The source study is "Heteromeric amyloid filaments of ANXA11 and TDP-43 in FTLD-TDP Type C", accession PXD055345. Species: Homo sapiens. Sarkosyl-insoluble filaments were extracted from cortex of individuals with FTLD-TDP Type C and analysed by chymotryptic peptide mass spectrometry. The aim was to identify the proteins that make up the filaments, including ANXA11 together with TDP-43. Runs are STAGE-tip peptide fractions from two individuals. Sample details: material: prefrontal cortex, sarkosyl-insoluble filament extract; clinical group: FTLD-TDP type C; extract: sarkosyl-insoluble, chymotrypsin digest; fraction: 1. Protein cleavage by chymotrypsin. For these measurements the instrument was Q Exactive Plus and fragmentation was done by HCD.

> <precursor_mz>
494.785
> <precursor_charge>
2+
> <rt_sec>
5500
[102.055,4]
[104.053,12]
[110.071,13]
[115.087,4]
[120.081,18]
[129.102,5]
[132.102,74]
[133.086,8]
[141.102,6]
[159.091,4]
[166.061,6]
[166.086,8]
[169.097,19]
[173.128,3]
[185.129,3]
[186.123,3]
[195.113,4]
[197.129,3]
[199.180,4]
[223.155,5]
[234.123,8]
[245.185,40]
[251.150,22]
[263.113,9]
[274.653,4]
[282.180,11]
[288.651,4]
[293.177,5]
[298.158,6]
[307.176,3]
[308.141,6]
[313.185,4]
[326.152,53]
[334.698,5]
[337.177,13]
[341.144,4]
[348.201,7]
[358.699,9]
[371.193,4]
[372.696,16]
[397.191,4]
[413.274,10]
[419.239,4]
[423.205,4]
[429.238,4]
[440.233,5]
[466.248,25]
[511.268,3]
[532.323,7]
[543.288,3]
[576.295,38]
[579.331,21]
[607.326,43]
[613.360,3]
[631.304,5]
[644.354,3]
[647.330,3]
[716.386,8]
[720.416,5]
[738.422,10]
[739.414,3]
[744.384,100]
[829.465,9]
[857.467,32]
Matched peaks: 132.102 is y1 +L, 245.185 is y2 +L, 413.274 is y4 +PA, 738.422 is y7 +PPM, 251.150 is b2 +LH, 348.201 is b3 +P, 576.295 is b5 +PM, 288.651 is b5^2+, 337.177 is b6^2+ +P, 744.384 is b7 +A, 372.696 is b7^2+, 857.467 is b8 +L, 429.238 is b8^2+, 223.155 is a2, 716.386 is a7, 141.102 is int PA-28, 169.097 is int PA, 185.129 is int AL, 195.113 is int PP, 282.180 is int PAL, 326.152 is int PPM, 397.191 is int PMPA, 423.205 is int PPMP, 607.326 is int PPMPAL, 104.053 is imm. M, 110.071 is imm. H
Rank 1: LHPPMPALL 0.99
Modifications: none
Elemental formula: C47H77N11O10S
Intensity explained: 70%
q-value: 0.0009
From protein: NAD-capped RNA hydrolase NUDT12 (NUDT12, Q9BQG2)
Location: 250-258
Organism: Homo sapiens
Residues the ladder does not order: L1-H2, P4-M5